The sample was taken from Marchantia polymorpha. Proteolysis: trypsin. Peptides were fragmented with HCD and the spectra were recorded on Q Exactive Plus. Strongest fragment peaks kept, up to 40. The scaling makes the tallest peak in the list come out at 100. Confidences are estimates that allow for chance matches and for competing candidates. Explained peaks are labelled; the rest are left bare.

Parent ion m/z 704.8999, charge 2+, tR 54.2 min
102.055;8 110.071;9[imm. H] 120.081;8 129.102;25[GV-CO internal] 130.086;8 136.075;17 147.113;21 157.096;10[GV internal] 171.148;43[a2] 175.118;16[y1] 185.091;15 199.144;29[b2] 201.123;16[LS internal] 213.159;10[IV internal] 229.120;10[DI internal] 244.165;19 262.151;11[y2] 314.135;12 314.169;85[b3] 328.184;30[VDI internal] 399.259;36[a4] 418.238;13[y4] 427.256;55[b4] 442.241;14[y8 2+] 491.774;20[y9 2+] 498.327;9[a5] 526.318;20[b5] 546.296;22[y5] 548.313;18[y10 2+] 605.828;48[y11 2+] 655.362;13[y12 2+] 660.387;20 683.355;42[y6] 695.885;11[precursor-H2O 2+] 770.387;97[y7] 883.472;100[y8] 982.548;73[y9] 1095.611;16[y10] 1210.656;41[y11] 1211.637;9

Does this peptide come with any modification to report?
No, none to report.

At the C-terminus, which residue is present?
Arginine, symbol R.

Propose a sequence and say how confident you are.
{"VVDIVLSHQGVSR": "99%"}

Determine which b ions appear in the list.
b2, b3, b4 and b5.

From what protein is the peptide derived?
Uncharacterized protein (AXG93_399s1250, A0A176WL04), residues 939 to 951.

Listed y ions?
y1, y2, y4, y5, y6, y7, y8, y9, y10, y11 and y12.

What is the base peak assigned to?
Peak at m/z 883.472, assigned y8: the last 8 residues (LSHQGVSR), charge 1+.